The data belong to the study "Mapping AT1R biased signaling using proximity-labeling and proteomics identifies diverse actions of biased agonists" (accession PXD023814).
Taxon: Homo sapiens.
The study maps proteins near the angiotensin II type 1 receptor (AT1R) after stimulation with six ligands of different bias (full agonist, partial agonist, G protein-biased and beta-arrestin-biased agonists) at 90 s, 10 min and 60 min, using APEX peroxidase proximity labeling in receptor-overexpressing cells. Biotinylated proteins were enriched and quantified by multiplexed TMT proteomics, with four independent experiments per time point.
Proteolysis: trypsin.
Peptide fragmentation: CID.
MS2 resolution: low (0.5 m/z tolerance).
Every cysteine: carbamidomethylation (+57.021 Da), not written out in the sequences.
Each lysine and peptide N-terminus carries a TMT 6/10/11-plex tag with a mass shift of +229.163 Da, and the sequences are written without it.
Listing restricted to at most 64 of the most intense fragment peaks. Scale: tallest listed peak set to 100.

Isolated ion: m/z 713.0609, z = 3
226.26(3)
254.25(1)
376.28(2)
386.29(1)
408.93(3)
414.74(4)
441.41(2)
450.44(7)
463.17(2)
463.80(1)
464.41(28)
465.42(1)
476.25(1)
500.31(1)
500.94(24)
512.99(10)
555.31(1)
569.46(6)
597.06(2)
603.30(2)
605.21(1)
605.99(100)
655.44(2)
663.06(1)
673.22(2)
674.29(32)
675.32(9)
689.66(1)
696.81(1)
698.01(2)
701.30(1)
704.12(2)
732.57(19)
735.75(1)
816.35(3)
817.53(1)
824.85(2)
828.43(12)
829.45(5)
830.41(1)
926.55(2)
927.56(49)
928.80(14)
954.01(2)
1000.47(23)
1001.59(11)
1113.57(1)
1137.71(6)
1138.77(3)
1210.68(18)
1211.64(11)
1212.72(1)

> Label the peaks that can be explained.
408.93: y7 2+
414.74: b6 2+
464.41: b7 2+
500.94: y9 2+
512.99: b8 2+
569.46: b9 2+
603.30: b3
605.99: y11 2+
674.29: b4
675.32: b4 iso1
732.57: y14 2+
816.35: y7
817.53: y7 iso1
828.43: b6
829.45: b6 iso1
927.56: b7
1000.47: y9
1001.59: y9 iso1
1113.57: y10
1137.71: b9
1138.77: b9 iso1
1210.68: y11
1211.64: y11 iso1

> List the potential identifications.
YPLAPGVPLPSPQDLMGR
Match confidence: 99%

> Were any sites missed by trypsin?
No.